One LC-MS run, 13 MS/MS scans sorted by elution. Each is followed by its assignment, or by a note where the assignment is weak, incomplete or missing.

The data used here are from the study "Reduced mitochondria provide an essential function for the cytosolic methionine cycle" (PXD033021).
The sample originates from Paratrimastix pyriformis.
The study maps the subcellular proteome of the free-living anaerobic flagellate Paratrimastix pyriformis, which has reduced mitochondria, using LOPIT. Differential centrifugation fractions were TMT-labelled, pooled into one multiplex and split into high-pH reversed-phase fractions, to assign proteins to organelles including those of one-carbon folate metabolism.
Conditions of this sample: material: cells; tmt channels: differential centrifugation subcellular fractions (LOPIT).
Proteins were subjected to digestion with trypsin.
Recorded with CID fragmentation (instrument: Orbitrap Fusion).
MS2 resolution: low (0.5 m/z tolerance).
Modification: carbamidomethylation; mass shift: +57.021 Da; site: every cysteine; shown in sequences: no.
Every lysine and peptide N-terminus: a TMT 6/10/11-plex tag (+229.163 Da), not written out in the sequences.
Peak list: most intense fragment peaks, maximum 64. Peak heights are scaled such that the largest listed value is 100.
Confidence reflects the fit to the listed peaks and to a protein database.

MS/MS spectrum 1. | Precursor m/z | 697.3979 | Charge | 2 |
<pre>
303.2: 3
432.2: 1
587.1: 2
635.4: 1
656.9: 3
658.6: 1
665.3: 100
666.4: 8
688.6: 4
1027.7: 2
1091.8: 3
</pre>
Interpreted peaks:
m/z 303.2: y2
m/z 432.2: y3
m/z 658.6: a2
m/z 688.6: parent-18^2+
m/z 1091.8: b5
Peptide: KVM(ox)EEQR
Match probability: 90%
Share of listed intensity explained: 10%
Protein's organism: Paratrimastix pyriformis
Neutral mass: 1392.781 Da

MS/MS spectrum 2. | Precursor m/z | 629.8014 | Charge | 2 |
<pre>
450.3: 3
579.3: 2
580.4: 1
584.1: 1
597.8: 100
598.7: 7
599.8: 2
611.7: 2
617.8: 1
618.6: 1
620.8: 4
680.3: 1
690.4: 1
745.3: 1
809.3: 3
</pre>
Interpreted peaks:
m/z 450.3: y3
m/z 620.8: parent-18^2+
m/z 809.3: b5
Peptide: M(ox)SSEEFQR
Match probability: 90%
Share of listed intensity explained: 7%
Protein's organism: Paratrimastix pyriformis
Neutral mass: 1257.588 Da

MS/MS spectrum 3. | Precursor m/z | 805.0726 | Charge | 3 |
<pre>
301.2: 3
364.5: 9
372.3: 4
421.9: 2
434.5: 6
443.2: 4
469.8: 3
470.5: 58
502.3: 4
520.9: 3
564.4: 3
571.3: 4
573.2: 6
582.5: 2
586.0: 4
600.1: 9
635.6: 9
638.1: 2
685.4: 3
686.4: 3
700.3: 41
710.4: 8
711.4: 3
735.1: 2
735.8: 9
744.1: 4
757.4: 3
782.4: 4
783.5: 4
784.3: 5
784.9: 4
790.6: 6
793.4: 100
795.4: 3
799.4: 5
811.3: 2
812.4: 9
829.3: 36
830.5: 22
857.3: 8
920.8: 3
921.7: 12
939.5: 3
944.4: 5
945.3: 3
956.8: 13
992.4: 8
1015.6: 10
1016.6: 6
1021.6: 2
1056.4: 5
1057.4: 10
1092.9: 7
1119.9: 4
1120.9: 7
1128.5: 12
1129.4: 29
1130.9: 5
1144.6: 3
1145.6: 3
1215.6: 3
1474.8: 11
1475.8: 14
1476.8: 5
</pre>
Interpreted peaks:
m/z 301.2: b1
m/z 364.5: b5^2+
m/z 372.3: b2
m/z 443.2: b3
m/z 470.5: b7^2+
m/z 502.3: y4
m/z 520.9: b8^2+
m/z 571.3: b4
m/z 600.1: b10^2+
m/z 635.6: b11^2+
m/z 700.3: b12^2+
m/z 710.4: b5-17
m/z 711.4: b5-17 M+1
m/z 735.8: b13^2+
m/z 793.4: b14^2+
m/z 795.4: y15^2+
m/z 812.4: y7-17
m/z 829.3: y7
m/z 830.5: y7 M+1
m/z 939.5: b7
m/z 944.4: y8
m/z 945.3: y8 M+1
m/z 956.8: b17^2+
m/z 992.4: b18^2+
m/z 1015.6: y9
m/z 1016.6: y9 M+1
m/z 1021.6: y19^2+
m/z 1057.4: y20^2+
m/z 1144.6: y10
m/z 1145.6: y10 M+1
m/z 1215.6: y11
m/z 1474.8: y14
Peptide: AAAQRPDTSAAEADQQAAQQR
Match probability: 99%
Share of listed intensity explained: 69%
Protein's organism: Paratrimastix pyriformis
Neutral mass: 2412.196 Da

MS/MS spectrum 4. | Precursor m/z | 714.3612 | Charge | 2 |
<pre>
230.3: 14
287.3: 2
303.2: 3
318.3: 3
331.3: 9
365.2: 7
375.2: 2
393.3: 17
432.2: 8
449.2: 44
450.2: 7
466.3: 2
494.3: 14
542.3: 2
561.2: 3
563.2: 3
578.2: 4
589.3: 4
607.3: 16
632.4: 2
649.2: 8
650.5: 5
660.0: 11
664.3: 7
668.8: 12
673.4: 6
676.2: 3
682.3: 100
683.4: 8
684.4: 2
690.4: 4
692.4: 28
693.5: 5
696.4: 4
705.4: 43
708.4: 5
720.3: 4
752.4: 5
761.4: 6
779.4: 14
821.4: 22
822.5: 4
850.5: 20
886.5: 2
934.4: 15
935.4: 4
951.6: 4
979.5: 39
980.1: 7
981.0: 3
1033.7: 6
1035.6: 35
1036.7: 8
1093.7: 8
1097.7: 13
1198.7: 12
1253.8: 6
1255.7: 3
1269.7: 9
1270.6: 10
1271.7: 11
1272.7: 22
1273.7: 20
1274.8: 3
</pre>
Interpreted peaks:
m/z 365.2: a1
m/z 375.2: y3-17
m/z 393.3: b1
m/z 432.2: y4-17
m/z 449.2: y4
m/z 450.2: y4 M+1
m/z 466.3: a2
m/z 494.3: b2
m/z 561.2: y5-17
m/z 578.2: y5
m/z 589.3: b3-18
m/z 607.3: b3
m/z 649.2: y6
m/z 690.4: b4-18
m/z 705.4: parent-18^2+
m/z 708.4: b4
m/z 720.3: y7
m/z 761.4: b5-18
m/z 779.4: b5
m/z 821.4: y8
m/z 850.5: b6
m/z 934.4: y9
m/z 935.4: y9 M+1
m/z 951.6: a7
m/z 979.5: b7
m/z 1035.6: y10
m/z 1093.7: b9
Peptide: YTLTAAEGGCR
Match probability: 99%
Share of listed intensity explained: 49%
Protein's organism: Paratrimastix pyriformis
Neutral mass: 1426.708 Da

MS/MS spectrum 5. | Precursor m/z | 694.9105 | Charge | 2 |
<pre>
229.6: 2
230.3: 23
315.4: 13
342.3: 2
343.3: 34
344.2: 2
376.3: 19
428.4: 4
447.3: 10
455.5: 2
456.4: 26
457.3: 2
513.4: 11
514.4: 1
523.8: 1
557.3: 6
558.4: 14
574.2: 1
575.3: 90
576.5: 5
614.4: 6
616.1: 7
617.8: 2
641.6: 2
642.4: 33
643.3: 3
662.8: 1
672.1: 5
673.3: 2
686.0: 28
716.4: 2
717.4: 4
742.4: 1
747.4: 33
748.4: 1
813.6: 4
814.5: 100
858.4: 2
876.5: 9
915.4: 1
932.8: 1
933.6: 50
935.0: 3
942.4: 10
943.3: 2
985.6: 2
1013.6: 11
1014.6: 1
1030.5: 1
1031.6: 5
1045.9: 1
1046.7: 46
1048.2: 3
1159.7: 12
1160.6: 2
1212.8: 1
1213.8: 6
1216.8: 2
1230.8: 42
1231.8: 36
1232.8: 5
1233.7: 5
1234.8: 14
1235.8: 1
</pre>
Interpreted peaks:
m/z 315.4: a1
m/z 343.3: b1
m/z 376.3: y1
m/z 428.4: a2
m/z 447.3: y2
m/z 456.4: b2
m/z 457.3: b2 M+1
m/z 513.4: b3
m/z 514.4: b3 M+1
m/z 557.3: y3-18
m/z 558.4: y3-17
m/z 575.3: y3
m/z 576.5: y3 M+1
m/z 614.4: a4
m/z 642.4: b4
m/z 643.3: b4 M+1
m/z 686.0: parent-18^2+
m/z 747.4: y5
m/z 748.4: y5 M+1
m/z 814.5: b6
m/z 858.4: y6-18
m/z 876.5: y6
m/z 933.6: y7
m/z 942.4: b7
m/z 943.3: b7 M+1
m/z 1013.6: b8
m/z 1014.6: b8 M+1
m/z 1046.7: y8
Peptide: LLGEGDQAK
Match probability: 99%
Share of listed intensity explained: 73%
Protein's organism: Paratrimastix pyriformis
Neutral mass: 1387.806 Da

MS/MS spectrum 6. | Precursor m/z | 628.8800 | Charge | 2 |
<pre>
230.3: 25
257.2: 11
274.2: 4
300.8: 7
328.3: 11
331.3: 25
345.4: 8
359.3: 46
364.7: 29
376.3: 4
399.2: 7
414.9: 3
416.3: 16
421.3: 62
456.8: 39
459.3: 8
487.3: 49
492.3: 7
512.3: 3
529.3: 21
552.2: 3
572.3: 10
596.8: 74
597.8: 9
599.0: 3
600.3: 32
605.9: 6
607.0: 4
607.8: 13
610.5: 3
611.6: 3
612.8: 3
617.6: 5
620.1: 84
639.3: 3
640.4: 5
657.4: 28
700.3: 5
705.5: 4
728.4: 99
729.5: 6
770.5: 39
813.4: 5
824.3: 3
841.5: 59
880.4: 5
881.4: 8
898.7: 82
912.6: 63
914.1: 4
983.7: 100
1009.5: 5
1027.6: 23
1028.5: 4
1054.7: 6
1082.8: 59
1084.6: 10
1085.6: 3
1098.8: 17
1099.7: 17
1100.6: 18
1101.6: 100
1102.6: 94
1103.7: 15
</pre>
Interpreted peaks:
m/z 257.2: y2-17
m/z 274.2: y2
m/z 328.3: y3-17
m/z 331.3: a1
m/z 345.4: y3
m/z 359.3: b1
m/z 399.2: y4-17
m/z 416.3: y4
m/z 459.3: a2
m/z 487.3: b2
m/z 512.3: y5-17
m/z 529.3: y5
m/z 572.3: a3
m/z 600.3: b3
m/z 620.1: parent-18^2+
m/z 640.4: y6-17
m/z 657.4: y6
m/z 728.4: b4
m/z 729.5: b4 M+1
m/z 770.5: y7
m/z 841.5: b5
m/z 898.7: y8
m/z 912.6: b6
m/z 983.7: b7
m/z 1054.7: a8
m/z 1082.8: b8
Peptide: EQLQLAAVR
Match probability: 99%
Share of listed intensity explained: 58%
Protein's organism: Paratrimastix pyriformis
Neutral mass: 1255.745 Da

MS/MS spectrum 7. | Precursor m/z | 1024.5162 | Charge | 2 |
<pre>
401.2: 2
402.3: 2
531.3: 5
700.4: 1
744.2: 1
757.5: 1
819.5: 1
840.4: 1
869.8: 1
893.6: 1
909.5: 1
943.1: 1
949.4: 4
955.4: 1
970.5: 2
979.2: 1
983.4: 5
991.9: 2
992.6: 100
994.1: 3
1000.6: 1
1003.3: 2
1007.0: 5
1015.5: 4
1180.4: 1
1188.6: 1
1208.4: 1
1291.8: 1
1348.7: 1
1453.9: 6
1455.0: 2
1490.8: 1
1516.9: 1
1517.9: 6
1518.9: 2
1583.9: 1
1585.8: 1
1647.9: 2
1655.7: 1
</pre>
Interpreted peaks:
m/z 401.2: y3
m/z 531.3: b3
m/z 1348.7: b10
m/z 1517.9: y13
m/z 1518.9: y13 M+1
m/z 1647.9: b13
Peptide: TAEPEM(ox)ELAMSVLPER
Match probability: 80%
Also possible: TAEPEMELAM(ox)SVLPER - 10%
Protein's organism: Paratrimastix pyriformis
Neutral mass: 2047.018 Da

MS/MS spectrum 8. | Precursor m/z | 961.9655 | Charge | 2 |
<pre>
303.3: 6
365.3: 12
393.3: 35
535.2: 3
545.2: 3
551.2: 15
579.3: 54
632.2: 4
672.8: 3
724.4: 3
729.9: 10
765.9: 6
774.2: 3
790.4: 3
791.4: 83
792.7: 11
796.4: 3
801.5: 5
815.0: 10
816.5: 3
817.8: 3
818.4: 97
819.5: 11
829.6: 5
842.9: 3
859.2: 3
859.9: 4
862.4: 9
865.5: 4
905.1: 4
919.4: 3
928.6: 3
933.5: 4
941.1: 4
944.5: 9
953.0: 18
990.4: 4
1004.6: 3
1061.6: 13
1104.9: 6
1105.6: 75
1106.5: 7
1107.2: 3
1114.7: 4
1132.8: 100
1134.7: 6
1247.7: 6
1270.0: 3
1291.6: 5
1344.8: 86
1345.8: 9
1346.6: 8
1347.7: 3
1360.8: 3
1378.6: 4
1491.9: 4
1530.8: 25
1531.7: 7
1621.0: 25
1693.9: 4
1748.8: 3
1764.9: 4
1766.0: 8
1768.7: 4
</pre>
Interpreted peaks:
m/z 303.3: y2
m/z 365.3: a1
m/z 393.3: b1
m/z 545.2: y4
m/z 551.2: a2
m/z 579.3: b2
m/z 632.2: y5
m/z 672.8: y12^2+
m/z 765.9: y13^2+
m/z 791.4: b4
m/z 801.5: y6-17
m/z 818.4: y6
m/z 819.5: y6 M+1
m/z 862.4: b5
m/z 919.4: b6
m/z 933.5: y7
m/z 953.0: parent-18^2+
m/z 990.4: b7
m/z 1004.6: y8
m/z 1061.6: y9
m/z 1105.6: b8
m/z 1106.5: b8 M+1
m/z 1114.7: y10-18
m/z 1132.8: y10
m/z 1247.7: y11
m/z 1291.6: b9
m/z 1344.8: y12
m/z 1345.8: y12 M+1
m/z 1360.8: b10-18
m/z 1378.6: b10
m/z 1491.9: b11
m/z 1530.8: y13
m/z 1531.7: y13 M+1
m/z 1621.0: b12
m/z 1748.8: b13
Peptide: YWPDAGADWSLEQR
Match probability: 99%
Share of listed intensity explained: 84%
Protein's organism: Paratrimastix pyriformis
Neutral mass: 1921.916 Da

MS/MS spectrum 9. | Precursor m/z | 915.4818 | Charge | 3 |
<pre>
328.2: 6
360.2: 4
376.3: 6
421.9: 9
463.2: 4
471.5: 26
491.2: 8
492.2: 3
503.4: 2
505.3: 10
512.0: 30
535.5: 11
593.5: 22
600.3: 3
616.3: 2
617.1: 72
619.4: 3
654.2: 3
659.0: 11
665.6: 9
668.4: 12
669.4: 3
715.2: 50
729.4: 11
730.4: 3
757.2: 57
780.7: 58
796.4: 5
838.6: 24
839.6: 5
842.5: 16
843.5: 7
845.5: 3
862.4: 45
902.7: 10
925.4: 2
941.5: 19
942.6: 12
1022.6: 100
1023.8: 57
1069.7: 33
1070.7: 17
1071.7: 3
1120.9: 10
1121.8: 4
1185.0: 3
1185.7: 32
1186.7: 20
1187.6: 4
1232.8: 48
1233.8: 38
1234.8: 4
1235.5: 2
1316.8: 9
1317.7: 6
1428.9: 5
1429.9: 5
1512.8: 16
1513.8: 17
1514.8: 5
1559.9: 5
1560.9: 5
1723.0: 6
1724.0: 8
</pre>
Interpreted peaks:
m/z 376.3: y1
m/z 421.9: b5^2+
m/z 463.2: y5^2+
m/z 471.5: b6^2+
m/z 505.3: y2
m/z 512.0: y6^2+
m/z 535.5: b7^2+
m/z 593.5: y7^2+
m/z 600.3: b3
m/z 617.1: b8^2+
m/z 659.0: y8^2+
m/z 665.6: b9^2+
m/z 668.4: y3
m/z 669.4: y3 M+1
m/z 715.2: b10^2+
m/z 729.4: b4
m/z 730.4: b4 M+1
m/z 757.2: y10^2+
m/z 780.7: b11^2+
m/z 796.4: y4
m/z 838.6: y11^2+
m/z 842.5: b5
m/z 843.5: b5 M+1
m/z 862.4: b12^2+
m/z 902.7: y12^2+
m/z 925.4: y5
m/z 941.5: b6
m/z 942.6: b6 M+1
m/z 1022.6: y6
m/z 1023.8: y6 M+1
m/z 1069.7: b7
m/z 1070.7: b7 M+1
m/z 1120.9: b16^2+
m/z 1185.7: y7
m/z 1186.7: y7 M+1
m/z 1232.8: b8
m/z 1233.8: b8 M+1
m/z 1316.8: y8
m/z 1317.7: y8 M+1
m/z 1428.9: b10
m/z 1429.9: b10 M+1
m/z 1512.8: y10
m/z 1513.8: y10 M+1
m/z 1559.9: b11
m/z 1560.9: b11 M+1
m/z 1723.0: b12
Peptide: ELQELVQYPVMYPEQYEK
Match probability: 99%
Share of listed intensity explained: 93%
Protein's organism: Paratrimastix pyriformis
Neutral mass: 2743.424 Da

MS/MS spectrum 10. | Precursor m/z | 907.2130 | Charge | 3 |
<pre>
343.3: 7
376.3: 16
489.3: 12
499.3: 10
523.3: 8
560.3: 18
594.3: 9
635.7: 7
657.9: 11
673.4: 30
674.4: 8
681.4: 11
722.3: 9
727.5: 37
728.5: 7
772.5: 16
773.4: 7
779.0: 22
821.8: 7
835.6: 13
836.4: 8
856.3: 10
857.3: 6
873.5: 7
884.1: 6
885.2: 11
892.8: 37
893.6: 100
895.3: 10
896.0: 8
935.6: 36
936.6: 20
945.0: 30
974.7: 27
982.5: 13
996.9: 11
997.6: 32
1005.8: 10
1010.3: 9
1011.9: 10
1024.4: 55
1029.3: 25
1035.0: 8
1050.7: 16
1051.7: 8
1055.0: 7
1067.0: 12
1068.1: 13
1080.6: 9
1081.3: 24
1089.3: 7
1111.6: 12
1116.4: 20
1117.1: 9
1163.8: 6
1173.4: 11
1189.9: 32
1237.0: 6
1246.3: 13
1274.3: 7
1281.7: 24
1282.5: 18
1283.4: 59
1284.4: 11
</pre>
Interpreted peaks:
m/z 343.3: b1
m/z 376.3: y1
m/z 489.3: y2
m/z 499.3: b3
m/z 560.3: y3
m/z 594.3: b4-18
m/z 657.9: b8^2+
m/z 673.4: y4
m/z 674.4: y4 M+1
m/z 722.3: b9^2+
m/z 727.5: b5
m/z 728.5: b5 M+1
m/z 772.5: y5
m/z 773.4: y5 M+1
m/z 779.0: b10^2+
m/z 835.6: b11^2+
m/z 884.1: b12-18^2+
m/z 892.8: b12^2+
m/z 935.6: y6
m/z 936.6: y6 M+1
m/z 974.7: b13^2+
m/z 996.9: y13^2+
m/z 1024.4: b14^2+
m/z 1050.7: y7
m/z 1051.7: y7 M+1
m/z 1080.6: b15^2+
m/z 1111.6: y15^2+
m/z 1116.4: b16^2+
Peptide: LGVLDETKQNLDYVLALK
Match probability: 99%
Share of listed intensity explained: 45%
Protein's organism: Paratrimastix pyriformis
Neutral mass: 2718.617 Da

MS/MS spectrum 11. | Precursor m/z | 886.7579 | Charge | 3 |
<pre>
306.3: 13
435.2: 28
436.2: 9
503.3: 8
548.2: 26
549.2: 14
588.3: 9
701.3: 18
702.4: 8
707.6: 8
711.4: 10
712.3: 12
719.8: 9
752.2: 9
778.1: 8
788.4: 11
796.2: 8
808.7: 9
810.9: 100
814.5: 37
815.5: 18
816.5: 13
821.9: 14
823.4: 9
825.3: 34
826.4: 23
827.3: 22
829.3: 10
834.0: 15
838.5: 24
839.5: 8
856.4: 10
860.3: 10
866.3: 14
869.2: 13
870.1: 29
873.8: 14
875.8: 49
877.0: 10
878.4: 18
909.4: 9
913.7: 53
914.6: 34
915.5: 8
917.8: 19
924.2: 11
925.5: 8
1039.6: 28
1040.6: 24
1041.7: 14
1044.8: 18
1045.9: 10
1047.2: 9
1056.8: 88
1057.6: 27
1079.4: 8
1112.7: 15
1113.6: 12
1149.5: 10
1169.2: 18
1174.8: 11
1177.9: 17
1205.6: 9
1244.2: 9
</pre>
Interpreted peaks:
m/z 306.3: y2
m/z 435.2: y3
m/z 436.2: y3 M+1
m/z 548.2: y4
m/z 588.3: b4
m/z 701.3: b5
m/z 702.4: b5 M+1
m/z 711.4: y5
m/z 814.5: b6
m/z 815.5: b6 M+1
m/z 825.3: y6
m/z 826.4: y6 M+1
m/z 873.8: y13^2+
m/z 913.7: b7
m/z 914.6: b7 M+1
m/z 917.8: b14^2+
m/z 1039.6: y8
m/z 1044.8: b8
m/z 1045.9: b8 M+1
m/z 1047.2: b16-18^2+
m/z 1112.7: b17^2+
Peptide: TEGALLVMCDNWDVNYLEMR
Match probability: 99%
Share of listed intensity explained: 37%
Protein's organism: Paratrimastix pyriformis
Neutral mass: 2657.252 Da

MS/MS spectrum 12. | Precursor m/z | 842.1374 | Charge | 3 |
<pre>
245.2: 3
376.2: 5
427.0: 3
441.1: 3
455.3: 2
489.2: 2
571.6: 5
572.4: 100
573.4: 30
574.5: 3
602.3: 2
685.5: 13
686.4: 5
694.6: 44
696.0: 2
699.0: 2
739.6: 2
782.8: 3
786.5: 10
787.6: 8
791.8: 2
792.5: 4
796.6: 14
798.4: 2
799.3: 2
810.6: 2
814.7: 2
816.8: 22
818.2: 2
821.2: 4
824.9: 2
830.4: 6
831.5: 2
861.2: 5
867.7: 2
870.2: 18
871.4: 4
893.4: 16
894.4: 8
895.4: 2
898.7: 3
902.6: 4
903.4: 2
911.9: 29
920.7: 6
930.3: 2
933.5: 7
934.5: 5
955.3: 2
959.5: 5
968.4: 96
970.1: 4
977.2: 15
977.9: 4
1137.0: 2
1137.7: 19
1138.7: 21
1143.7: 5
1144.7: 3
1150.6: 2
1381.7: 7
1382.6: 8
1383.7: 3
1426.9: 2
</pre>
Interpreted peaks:
m/z 376.2: y1
m/z 572.4: y3
m/z 573.4: y3 M+1
m/z 685.5: y4
m/z 686.4: y4 M+1
m/z 694.6: y10^2+
m/z 786.5: y5
m/z 792.5: b5
m/z 796.6: b12^2+
m/z 816.8: y12^2+
m/z 870.2: b13^2+
m/z 893.4: b6
m/z 894.4: b6 M+1
m/z 911.9: b14-18^2+ or b14-17^2+
m/z 933.5: y6
m/z 934.5: y6 M+1
m/z 959.5: y15^2+
m/z 968.4: b15-18^2+
m/z 977.2: b15^2+
m/z 1137.7: b8
m/z 1143.7: y8
m/z 1144.7: y8 M+1
m/z 1381.7: b10
Peptide: ETFGQTPFPM(ox)PLFTLPVK
Match probability: 99%
Share of listed intensity explained: 77%
Protein's organism: Paratrimastix pyriformis
Neutral mass: 2523.390 Da

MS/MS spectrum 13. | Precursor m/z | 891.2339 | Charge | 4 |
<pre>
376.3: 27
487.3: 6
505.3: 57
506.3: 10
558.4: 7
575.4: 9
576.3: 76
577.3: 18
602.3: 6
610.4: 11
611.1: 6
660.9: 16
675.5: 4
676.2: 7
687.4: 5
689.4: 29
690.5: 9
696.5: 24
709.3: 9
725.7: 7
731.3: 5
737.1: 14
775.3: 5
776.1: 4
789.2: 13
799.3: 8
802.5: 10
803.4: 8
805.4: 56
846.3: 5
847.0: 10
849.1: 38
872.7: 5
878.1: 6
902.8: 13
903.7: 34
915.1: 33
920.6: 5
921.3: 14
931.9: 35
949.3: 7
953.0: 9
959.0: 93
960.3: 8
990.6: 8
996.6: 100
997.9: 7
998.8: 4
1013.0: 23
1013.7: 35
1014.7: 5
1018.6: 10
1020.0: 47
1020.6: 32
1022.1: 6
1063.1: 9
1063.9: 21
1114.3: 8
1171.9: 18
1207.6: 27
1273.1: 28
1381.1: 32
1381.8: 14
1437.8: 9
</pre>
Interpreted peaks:
m/z 376.3: y1
m/z 487.3: y2-18
m/z 505.3: y2
m/z 506.3: y2 M+1
m/z 558.4: y3-18
m/z 576.3: y3
m/z 577.3: y3 M+1
m/z 610.4: b7^2+
m/z 660.9: b8^2+
m/z 689.4: y4
m/z 690.5: y4 M+1
m/z 696.5: b9^2+
m/z 789.2: b11^2+
m/z 802.5: y5
m/z 931.9: b14^2+
m/z 1013.0: b15^2+
m/z 1018.6: y7
m/z 1063.9: b16^2+
m/z 1114.3: b17^2+
m/z 1171.9: b18^2+ or y20^2+
m/z 1207.6: y21^2+ or b19^2+
m/z 1273.1: b20^2+ or y22-17^2+
m/z 1381.1: b22^2+
Peptide: KPVFAFATAGQDLGYTTDAMSEILAEK
Match probability: 99%
Share of listed intensity explained: 42%
Protein's organism: Paratrimastix pyriformis
Neutral mass: 3560.906 Da